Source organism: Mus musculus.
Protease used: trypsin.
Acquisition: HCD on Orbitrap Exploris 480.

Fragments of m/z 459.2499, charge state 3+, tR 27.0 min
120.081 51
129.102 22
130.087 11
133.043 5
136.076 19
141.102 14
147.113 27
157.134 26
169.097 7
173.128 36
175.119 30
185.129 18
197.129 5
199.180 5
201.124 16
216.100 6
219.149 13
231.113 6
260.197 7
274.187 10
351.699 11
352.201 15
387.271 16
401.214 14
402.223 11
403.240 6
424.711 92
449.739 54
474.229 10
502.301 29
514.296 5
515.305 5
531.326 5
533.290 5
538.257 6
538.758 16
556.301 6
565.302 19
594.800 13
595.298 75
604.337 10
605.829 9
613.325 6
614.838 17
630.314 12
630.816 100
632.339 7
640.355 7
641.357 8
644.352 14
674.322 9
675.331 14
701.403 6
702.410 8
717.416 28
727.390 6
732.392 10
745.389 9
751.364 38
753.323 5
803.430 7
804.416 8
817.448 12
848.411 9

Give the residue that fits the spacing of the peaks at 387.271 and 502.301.
A difference of 115.030 is observed; it matches aspartate (D), residue mass 115.027.

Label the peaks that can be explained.
120.081	immonium F
175.119	y1
219.149	a2
274.187	y2
387.271	y3
403.240	b3
502.301	y4
556.301	y10-H2O^2+
565.302	y10^2+
605.829	y11-H2O^2+
613.325	y5-H2O
614.838	y11^2+
644.352	b6
727.390	b7-H2O
732.392	y6
745.389	b7

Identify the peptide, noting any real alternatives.
FVRPSGTEDIVR, 0.99

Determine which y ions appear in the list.
y1, y2, y3, y4, y6, y10 and y11.

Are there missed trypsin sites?
Count: 0.

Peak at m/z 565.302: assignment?
m/z 565.302 corresponds to y10^2+, i.e. the last 10 residues (RPSGTEDIVR), charge 2+.